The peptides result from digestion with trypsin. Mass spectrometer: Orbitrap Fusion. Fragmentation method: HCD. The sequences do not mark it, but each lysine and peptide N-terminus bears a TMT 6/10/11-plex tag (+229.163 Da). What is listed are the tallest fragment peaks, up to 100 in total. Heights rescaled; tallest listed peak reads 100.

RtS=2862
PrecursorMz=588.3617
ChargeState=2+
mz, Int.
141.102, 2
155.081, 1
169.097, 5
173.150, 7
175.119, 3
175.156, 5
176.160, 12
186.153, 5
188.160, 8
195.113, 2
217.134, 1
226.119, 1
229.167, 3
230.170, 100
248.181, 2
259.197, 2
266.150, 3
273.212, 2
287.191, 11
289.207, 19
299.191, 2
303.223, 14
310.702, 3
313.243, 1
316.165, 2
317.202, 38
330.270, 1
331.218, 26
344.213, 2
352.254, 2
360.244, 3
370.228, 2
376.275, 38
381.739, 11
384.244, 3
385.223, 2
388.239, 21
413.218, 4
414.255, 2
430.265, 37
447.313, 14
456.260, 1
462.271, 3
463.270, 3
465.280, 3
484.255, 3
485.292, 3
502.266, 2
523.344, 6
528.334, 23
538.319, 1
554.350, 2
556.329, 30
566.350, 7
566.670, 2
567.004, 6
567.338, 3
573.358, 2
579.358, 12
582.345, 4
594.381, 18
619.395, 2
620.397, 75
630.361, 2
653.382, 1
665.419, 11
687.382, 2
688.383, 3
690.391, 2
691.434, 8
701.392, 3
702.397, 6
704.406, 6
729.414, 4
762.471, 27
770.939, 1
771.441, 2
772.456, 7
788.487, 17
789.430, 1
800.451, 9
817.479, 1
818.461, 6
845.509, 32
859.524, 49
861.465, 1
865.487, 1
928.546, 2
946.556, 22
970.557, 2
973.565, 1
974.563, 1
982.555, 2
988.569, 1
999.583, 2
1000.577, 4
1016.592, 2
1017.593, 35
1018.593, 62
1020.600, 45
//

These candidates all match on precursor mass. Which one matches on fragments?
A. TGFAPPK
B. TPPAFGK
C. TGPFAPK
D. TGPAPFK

D, TGPAPFK. Counting the matched b and y ions gives 6 for A, 4 for B, 8 for C and 12 for D.

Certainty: very high
Interpreted peaks: 376.275 = y1; 523.344 = y2; 620.397 = y3; 691.434 = y4; 788.487 = y5; 845.509 = y6; 331.218 = b1; 388.239 = b2; 485.292 = b3; 556.329 = b4; 653.382 = b5; 800.451 = b6; 370.228 = b2-H2O; 538.319 = b4-H2O; 303.223 = a1; 360.244 = a2; 528.334 = a4; 772.456 = a6; 579.358 = prec-H2O(2+); 226.119 = internal GPA; 266.150 = internal PAP; 316.165 = internal APF; 413.218 = internal PAPF; 230.170 = tag ion